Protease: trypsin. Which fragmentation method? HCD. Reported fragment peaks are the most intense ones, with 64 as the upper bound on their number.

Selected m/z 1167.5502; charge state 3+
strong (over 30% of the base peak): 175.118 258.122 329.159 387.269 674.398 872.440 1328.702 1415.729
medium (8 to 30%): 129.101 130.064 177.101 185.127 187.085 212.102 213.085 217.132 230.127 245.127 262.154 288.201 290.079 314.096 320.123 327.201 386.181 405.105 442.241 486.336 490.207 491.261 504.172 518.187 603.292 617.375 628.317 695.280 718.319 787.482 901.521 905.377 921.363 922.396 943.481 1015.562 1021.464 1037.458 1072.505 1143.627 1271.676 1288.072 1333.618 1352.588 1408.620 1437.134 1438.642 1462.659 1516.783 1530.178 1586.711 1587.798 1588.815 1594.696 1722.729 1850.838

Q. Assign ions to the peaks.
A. 674.40 y6 | 387.27 y3 | 1415.73 y13 | 1328.70 y12 | 175.12 y1 | 1143.63 y10 | 288.20 y2 | 1516.78 y14 | 901.52 y8 | 1015.56 y9 | 486.34 y4 | 603.29 int(PFMNL) | 187.09 b2-H2O | 787.48 y7 | 1588.82 y15 13C | 245.13 int(PF) | 1587.80 y15 | 905.38 b8-NH3 | 405.11 int(DEC[+57.0215]) | 490.21 int(PFMN) | 617.38 y5 | 695.28 b6 | 1021.46 b9 | 518.19 int(IDEC[+57.0215]) | 320.12 b3 | 217.13 int(PF-CO) | 922.40 b8 | 1271.68 y11 | 290.08 int(EC[+57.0215]) | 504.17 int(DEC[+57.0215]V) | 327.20 int(NLV) | 213.09 int(DP) | 177.10 a2

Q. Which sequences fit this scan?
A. GFDPFMNLVIDEC[+57.0215]VEM[+15.9949]ATSGQQNNIGMVVIR
Posterior probability: 0.99

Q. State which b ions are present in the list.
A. b3, b6, b8 and b9.

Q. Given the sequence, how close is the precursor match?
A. Taking 1167.5487 as the calculated m/z, the error equals +1.2 ppm.

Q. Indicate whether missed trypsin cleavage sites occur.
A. Missed cleavages: none.

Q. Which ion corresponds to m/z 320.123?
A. It is b3 at m/z 320.123: the first 3 residues (GFD), charge 1+.